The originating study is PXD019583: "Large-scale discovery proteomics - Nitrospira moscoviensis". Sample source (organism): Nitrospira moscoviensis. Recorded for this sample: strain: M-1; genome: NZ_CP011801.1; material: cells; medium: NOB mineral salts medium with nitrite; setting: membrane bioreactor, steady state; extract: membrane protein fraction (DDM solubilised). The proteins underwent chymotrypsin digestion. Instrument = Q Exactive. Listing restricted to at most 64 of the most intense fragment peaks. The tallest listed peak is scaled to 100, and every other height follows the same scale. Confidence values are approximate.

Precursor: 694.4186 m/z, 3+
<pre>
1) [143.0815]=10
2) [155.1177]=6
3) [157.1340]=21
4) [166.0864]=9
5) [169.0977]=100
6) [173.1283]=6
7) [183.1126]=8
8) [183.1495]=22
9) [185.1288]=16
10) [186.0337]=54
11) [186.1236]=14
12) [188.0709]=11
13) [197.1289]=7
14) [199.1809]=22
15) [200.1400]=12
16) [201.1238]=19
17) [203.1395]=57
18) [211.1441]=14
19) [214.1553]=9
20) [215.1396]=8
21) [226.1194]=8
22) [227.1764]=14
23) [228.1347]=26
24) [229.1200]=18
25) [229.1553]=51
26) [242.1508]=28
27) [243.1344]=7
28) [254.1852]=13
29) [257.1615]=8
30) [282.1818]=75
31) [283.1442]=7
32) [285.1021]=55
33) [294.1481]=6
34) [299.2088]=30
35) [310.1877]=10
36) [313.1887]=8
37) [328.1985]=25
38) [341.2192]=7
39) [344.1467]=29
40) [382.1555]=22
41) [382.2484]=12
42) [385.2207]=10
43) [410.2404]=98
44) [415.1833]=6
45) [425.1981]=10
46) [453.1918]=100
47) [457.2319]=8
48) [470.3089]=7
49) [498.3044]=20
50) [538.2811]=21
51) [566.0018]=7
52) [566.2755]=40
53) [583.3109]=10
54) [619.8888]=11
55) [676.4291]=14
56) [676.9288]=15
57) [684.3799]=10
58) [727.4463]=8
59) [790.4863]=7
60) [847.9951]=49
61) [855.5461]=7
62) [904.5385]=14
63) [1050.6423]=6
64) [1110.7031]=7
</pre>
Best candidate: AGKAGITKKGVVQILDDLAAL
Probability correct: 0.99
PTMs: none; Elemental formula: C93H165N25O28; Mass error: +4.0 ppm; Bonds covered: 13 of 20; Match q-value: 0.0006; Source protein: Viral histone-like protein (hupB, A0A0K2GIF8); Protein's organism: Nitrospira moscoviensis; Neutral mass: 2080.234 Da
Annotated peaks:
<pre>
1) [143.0815]=10 [unknown]
2) [155.1177]=6 [unknown]
3) [157.1340]=21 [unknown]
4) [166.0864]=9 [unknown]
5) [169.0977]=100 [unknown]
6) [173.1283]=6 [unknown]
7) [183.1126]=8 [unknown]
8) [183.1495]=22 [unknown]
9) [185.1288]=16 [y2-H2O]
10) [186.0337]=54 [unknown]
11) [186.1236]=14 [unknown]
12) [188.0709]=11 [unknown]
13) [197.1289]=7 [unknown]
14) [199.1809]=22 [unknown]
15) [200.1400]=12 [unknown]
16) [201.1238]=19 [unknown]
17) [203.1395]=57 [y2]
18) [211.1441]=14 [unknown]
19) [214.1553]=9 [unknown]
20) [215.1396]=8 [unknown]
21) [226.1194]=8 [unknown]
22) [227.1764]=14 [unknown]
23) [228.1347]=26 [unknown]
24) [229.1200]=18 [unknown]
25) [229.1553]=51 [unknown]
26) [242.1508]=28 [unknown]
27) [243.1344]=7 [unknown]
28) [254.1852]=13 [unknown]
29) [257.1615]=8 [b3]
30) [282.1818]=75 [unknown]
31) [283.1442]=7 [unknown]
32) [285.1021]=55 [unknown]
33) [294.1481]=6 [unknown]
34) [299.2088]=30 [unknown]
35) [310.1877]=10 [b4-H2O]
36) [313.1887]=8 [unknown]
37) [328.1985]=25 [b4]
38) [341.2192]=7 [unknown]
39) [344.1467]=29 [unknown]
40) [382.1555]=22 [unknown]
41) [382.2484]=12 [unknown]
42) [385.2207]=10 [b5]
43) [410.2404]=98 [unknown]
44) [415.1833]=6 [unknown]
45) [425.1981]=10 [unknown]
46) [453.1918]=100 [unknown]
47) [457.2319]=8 [unknown]
48) [470.3089]=7 [a6]
49) [498.3044]=20 [b6]
50) [538.2811]=21 [unknown]
51) [566.0018]=7 [unknown]
52) [566.2755]=40 [unknown]
53) [583.3109]=10 [unknown]
54) [619.8888]=11 [b13(2+)]
55) [676.4291]=14 [b14(2+)]
56) [676.9288]=15 [b14(2+) iso1]
57) [684.3799]=10 [unknown]
58) [727.4463]=8 [b8]
59) [790.4863]=7 [b16(2+)]
60) [847.9951]=49 [b17(2+)]
61) [855.5461]=7 [b9]
62) [904.5385]=14 [b18(2+)]
63) [1050.6423]=6 [unknown]
64) [1110.7031]=7 [b12]
</pre>